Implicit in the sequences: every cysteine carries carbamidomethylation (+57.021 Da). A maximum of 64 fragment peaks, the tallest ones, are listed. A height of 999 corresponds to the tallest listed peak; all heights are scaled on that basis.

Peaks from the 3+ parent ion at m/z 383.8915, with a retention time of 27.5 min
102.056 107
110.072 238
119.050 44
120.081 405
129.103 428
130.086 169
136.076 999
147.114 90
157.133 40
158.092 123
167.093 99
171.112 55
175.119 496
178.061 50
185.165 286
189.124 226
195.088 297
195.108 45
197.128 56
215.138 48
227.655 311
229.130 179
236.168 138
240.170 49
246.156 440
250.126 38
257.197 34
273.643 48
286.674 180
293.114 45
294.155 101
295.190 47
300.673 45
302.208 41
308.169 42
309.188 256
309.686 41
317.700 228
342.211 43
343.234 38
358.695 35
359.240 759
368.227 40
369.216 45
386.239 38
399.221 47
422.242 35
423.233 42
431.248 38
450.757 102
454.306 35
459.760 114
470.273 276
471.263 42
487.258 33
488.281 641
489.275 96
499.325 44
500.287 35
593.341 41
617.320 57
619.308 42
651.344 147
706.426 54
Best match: KKEIYELAR (confidence 0.99)
Precursor mass error: -2.3 ppm; Cleavages seen: 7 of 8; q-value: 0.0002; Source protein: Kynurenine/alpha-aminoadipate aminotransferase, mitochondrial (AADAT, Q8N5Z0); Order taken from the database: none
Ion assignments: 175.12 y1; 246.16 y2; 359.24 y3; 488.28 y4; 651.34 y5; 257.20 b2; 129.10 b2 2+; 386.24 b3; 499.33 b4; 158.09 y1-NH3; 229.13 y2-NH3; 342.21 y3-NH3; 470.27 y4-H2O; 471.26 y4-NH3; 240.17 b2-NH3; 368.23 b3-H2O; 369.22 b3-NH3; 293.11 YE internal; 102.06 imm. E; 136.08 imm. Y

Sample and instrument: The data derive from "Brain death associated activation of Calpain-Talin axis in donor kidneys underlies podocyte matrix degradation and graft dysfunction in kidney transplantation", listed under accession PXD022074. The sample comes from Homo sapiens. The study asks whether proteolytic degradation of podocyte cytoskeletal proteins in kidneys donated after brain death relates to post-transplant graft dysfunction. Pooled donor kidney biopsies from suboptimal and good outcome groups were separated by SDS-PAGE, and gel lanes were cut into slices for protein topography and migration analysis (PROTOMAP). Each pool was run in two aliquot lanes. The sample: run type: fraction series; material: kidney cortex biopsy, pooled; fraction: gel slice 15. Proteins were subjected to digestion with trypsin. The instrument used was Q Exactive HF.